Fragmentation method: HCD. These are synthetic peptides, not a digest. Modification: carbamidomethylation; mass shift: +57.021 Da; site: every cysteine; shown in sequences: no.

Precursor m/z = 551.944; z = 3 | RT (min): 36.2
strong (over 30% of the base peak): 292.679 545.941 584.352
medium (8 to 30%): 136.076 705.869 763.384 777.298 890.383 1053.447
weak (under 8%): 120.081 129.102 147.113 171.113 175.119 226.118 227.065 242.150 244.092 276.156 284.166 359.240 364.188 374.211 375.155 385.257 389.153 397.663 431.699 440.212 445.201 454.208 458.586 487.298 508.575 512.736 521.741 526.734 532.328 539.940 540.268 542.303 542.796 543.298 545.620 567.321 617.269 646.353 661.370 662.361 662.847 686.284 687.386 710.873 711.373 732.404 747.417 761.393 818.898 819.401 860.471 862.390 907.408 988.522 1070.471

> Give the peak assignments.
y1 +R 175.119
y3 +AL 359.240
y4 +Q 487.298
y5 +P 584.352
y5(2+) 292.679
y6 +Y 747.417
y6(2+) 374.211
y11(2+) 705.869
y12(2+) +D 763.384
b2 +QD 244.092
b6(2+) 397.663
b7 +L 907.408
b7(2+) 454.208
b8 +Y 1070.471
y5-NH3 567.321
y5-NH3(2+) 284.166
b2-NH3 227.065
b5-NH3 617.269
b6-NH3 777.298
b6-NH3(2+) 389.153
b7-NH3 890.383
b7-H2O(2+) 445.201
b8-NH3 1053.447
b8-H2O(2+) 526.734
parent-H2O(3+) 545.941
internal-PQ 226.118
imm. F 120.081
imm. Y 136.076

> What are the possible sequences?
QDSFRCLYPQALR
Probability correct: 0.99

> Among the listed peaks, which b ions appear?
b2, b6, b7 and b8.

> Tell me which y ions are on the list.
y1, y3, y4, y5, y6, y11 and y12.

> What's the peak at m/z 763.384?
At m/z 763.384: y12(2+), corresponding to the last 12 residues (DSFRCLYPQALR), charge 2+.